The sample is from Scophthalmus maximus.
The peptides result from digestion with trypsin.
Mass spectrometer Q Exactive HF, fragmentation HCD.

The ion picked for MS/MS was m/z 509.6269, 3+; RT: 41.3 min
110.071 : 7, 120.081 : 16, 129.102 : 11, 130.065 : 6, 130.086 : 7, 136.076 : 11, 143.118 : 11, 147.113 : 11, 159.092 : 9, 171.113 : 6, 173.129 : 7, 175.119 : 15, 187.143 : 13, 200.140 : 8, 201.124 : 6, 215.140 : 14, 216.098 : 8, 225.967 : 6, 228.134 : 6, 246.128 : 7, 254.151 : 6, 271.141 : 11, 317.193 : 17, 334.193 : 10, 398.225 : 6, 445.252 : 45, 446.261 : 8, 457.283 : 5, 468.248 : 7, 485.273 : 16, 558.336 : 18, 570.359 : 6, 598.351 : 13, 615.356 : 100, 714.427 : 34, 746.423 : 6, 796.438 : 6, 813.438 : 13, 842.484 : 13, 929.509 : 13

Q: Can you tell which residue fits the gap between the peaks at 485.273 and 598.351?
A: Measured gap 113.078 versus residue mass 113.084: a match to leucine or isoleucine (L/I).

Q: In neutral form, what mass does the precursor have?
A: First m/z − 1.00728, then × 3: 1525.859 Da.

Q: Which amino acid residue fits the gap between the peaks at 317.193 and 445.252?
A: The distance between the peaks is 128.059, which fits the residue mass of glutamine (Q), 128.059.

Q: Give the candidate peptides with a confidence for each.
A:
#1 LTGVNISQVGIQAAR [99%]

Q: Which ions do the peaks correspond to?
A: [(143.118, "internal GI-CO"), (171.113, "internal GI"), (173.129, "internal IS-CO"), (175.119, "y1"), (187.143, "a2"), (200.140, "internal NI-CO"), (201.124, "internal IS"), (215.140, "b2"), (216.098, "internal SQ"), (228.134, "internal NI"), (254.151, "b3-H2O"), (271.141, "internal GVN"), (317.193, "y3"), (445.252, "y4"), (468.248, "b5-NH3"), (485.273, "b5"), (558.336, "y5"), (570.359, "a6"), (598.351, "b6"), (615.356, "y6"), (714.427, "y7"), (842.484, "y8"), (929.509, "y9")]

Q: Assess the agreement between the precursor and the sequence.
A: m/z (calc) = 509.6265; error = +0.8 ppm.

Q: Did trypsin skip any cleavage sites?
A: Count: 0.

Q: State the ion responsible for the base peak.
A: The ion y6 accounts for m/z 615.356: the last 6 residues (GIQAAR), charge 1+.